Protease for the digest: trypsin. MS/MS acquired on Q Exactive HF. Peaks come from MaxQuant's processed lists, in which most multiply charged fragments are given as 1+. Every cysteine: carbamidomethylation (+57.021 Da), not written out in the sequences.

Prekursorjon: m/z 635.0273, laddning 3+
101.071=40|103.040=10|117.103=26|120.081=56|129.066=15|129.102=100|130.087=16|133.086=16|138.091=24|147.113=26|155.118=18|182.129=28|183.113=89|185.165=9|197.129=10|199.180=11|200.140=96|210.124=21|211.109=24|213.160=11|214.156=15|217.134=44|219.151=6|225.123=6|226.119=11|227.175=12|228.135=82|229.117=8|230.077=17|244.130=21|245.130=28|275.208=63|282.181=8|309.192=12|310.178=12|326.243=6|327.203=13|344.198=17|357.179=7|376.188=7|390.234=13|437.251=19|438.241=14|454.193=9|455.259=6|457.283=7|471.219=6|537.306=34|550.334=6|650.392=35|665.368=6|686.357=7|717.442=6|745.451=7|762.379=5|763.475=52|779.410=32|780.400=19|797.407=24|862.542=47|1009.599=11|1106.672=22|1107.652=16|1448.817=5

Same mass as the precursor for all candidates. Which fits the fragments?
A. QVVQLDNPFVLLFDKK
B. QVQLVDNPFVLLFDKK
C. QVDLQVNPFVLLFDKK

Answer: A, QVVQLDNPFVLLFDKK. Number of matched b and y ions: 14 for A, 11 for B and 11 for C.

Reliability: confident
Assignments:
101.071: a1
120.081: imm. F
129.102: y1-H2O
130.087: y1-NH3
147.113: y1
185.165: VL-CO internal
199.180: LL-CO internal
200.140: a2
210.124: b2-H2O
211.109: b2-NH3
213.160: VL internal
217.134: PF-CO internal
227.175: LL internal
228.135: b2
229.117: LD internal
230.077: DN internal
244.130: DK internal
245.130: PF internal
275.208: y2
309.192: b3-H2O
310.178: b3-NH3
326.243: VLL internal
327.203: b3
344.198: PFV internal
357.179: QLD internal
376.188: LFD internal
390.234: y3
437.251: b4-H2O
438.241: b4-NH3
455.259: b4
457.283: PFVL internal
471.219: QLDN internal
537.306: y4
550.334: b5-H2O
650.392: y5
665.368: b6-H2O
745.451: y6-H2O
763.475: y6
779.410: b7-H2O
780.400: b7-NH3
797.407: b7
862.542: y7
1009.599: y8
1106.672: y9
1448.817: y12